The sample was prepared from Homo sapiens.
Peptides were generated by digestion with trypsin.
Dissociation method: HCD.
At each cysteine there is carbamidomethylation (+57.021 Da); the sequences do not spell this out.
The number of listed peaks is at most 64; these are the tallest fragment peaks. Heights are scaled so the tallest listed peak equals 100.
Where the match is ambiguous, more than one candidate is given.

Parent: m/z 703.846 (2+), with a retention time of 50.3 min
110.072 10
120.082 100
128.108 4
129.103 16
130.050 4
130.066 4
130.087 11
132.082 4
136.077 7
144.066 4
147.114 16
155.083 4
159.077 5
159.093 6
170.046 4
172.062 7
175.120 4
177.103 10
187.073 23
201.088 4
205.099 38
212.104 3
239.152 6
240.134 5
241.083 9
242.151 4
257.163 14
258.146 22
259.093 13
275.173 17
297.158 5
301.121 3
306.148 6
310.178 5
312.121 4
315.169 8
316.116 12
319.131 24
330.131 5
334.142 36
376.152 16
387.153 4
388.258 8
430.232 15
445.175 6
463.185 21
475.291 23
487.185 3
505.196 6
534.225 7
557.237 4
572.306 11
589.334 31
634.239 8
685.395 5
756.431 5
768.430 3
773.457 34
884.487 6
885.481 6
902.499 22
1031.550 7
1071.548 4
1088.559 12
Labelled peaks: y1 +K 147.114 | y2 +Q 275.173 | y3 +L 388.258 | y4 +S 475.291 | y5 +N 589.334 | y7 +AL 773.457 | y8 +E 902.499 | y9 +E 1031.550 | y10 +G 1088.559 | b1 +[+42.0106]-E 172.062 | b2 +F 319.131 | b3 +G 376.152 | b4 +E 505.196 | b5 +E 634.239 | y1-H2O 129.103 | y1-NH3 130.087 | y2-H2O 257.163 | y2-NH3 258.146 | y5-NH3 572.306 | y6-NH3 685.395 | y7-NH3 756.431 | y8-H2O 884.487 | y8-NH3 885.481 | y10-NH3 1071.548 | b2-H2O 301.121 | b4-H2O 487.185 | a1 144.066 | internal-GE-CO 159.077 | internal-FG-CO 177.103 | internal-GE 187.073 | internal-EA 201.088 | internal-FG 205.099 | internal-EE-H2O 241.083 | internal-LQ 242.151 | internal-EE 259.093 | internal-LNS-H2O 297.158 | internal-EEA-H2O 312.121 | internal-LNS 315.169 | internal-GEE 316.116 | internal-EEA 330.131 | internal-FGE 334.142 | internal-GEEA 387.153 | internal-FGEE 463.185 | immonium F 120.082
Peptide: [+42.0106]-EFGEEALNSLQK
Match confidence: 99%
Theoretical neutral mass: 1405.6725 Da
Matched intensity: 85%
Backbone bonds with an ion: 10 of 11
Protein: ADP-ribose pyrophosphatase, mitochondrial (NUDT9, Q9BW91)
Location: 230-241
Protein's organism: Homo sapiens
Measured neutral mass: 1405.677 Da
Stretches of unproven order: A6-L7